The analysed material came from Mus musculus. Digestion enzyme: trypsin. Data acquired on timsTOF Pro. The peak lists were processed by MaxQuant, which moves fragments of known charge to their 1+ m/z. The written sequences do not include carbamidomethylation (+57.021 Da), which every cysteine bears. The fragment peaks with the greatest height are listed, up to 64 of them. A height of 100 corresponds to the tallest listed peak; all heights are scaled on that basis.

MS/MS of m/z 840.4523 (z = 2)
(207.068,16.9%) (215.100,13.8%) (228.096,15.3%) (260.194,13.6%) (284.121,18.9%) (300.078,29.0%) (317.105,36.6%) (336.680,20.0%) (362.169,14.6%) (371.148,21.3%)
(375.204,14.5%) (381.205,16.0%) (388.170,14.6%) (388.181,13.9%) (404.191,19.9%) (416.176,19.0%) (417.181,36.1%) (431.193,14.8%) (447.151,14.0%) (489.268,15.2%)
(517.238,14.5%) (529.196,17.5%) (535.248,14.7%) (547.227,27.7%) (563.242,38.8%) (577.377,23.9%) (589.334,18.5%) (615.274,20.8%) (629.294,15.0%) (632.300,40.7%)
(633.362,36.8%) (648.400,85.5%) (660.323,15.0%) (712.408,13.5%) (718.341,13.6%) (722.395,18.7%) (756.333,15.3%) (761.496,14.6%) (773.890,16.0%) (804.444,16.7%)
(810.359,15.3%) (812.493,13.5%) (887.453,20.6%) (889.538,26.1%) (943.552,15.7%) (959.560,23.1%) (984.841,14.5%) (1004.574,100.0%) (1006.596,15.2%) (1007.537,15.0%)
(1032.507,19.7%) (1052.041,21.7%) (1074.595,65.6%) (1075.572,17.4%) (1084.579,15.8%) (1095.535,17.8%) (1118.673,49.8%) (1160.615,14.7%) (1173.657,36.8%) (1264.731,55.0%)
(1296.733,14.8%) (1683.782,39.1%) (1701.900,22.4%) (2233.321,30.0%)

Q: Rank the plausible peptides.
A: SNDVFIDQIAGFIIK 99%

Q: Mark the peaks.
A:
260.19 y2
577.38 y5
648.40 y6
761.50 y7
889.54 y8
1004.57 y9
1264.73 y11
317.11 b3
416.18 b4
563.24 b5
1032.51 b9
300.08 b3-NH3
388.18 a4
535.25 a5
362.17 DVF internal

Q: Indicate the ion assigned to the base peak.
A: It is y9 at m/z 1004.574: the last 9 residues (DQIAGFIIK), charge 1+.